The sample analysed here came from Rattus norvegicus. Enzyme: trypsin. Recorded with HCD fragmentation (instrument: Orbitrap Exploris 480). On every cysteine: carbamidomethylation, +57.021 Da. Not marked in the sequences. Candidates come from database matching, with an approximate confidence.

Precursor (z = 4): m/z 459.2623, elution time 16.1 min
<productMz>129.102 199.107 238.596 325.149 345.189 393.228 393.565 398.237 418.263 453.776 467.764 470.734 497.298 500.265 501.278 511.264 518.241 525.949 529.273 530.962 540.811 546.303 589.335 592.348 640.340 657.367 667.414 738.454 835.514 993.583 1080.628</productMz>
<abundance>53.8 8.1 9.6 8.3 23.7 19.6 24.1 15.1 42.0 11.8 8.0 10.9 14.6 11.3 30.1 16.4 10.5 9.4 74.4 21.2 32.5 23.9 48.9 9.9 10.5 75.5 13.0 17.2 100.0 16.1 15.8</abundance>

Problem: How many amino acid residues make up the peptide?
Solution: A total of 18 residues.

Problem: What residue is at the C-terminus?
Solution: K, lysine.

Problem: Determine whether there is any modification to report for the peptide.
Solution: Negative.

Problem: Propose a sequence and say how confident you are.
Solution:
- RTSPSKPSSAPALRPGPK	secure, 99%

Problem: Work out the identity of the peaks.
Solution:
835.514 y8
657.367 b6
529.273 b5
129.102 y1-H2O
589.335 y12++
418.263 y8++
540.811 y11++
501.278 a5
393.565 y12+++ 13C
345.189 b3
530.962 b16+++
393.228 y12+++
738.454 y7
511.264 b5-H2O
993.583 y10
1080.628 y11
398.237 y4
497.298 y10++
667.414 y6
453.776 y9++
500.265 b10++
640.340 b6-NH3

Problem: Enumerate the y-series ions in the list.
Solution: y4, y6, y7, y8, y9, y10, y11 and y12.

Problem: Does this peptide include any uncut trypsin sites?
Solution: Missed cleavages: 1; C-terminal to R1.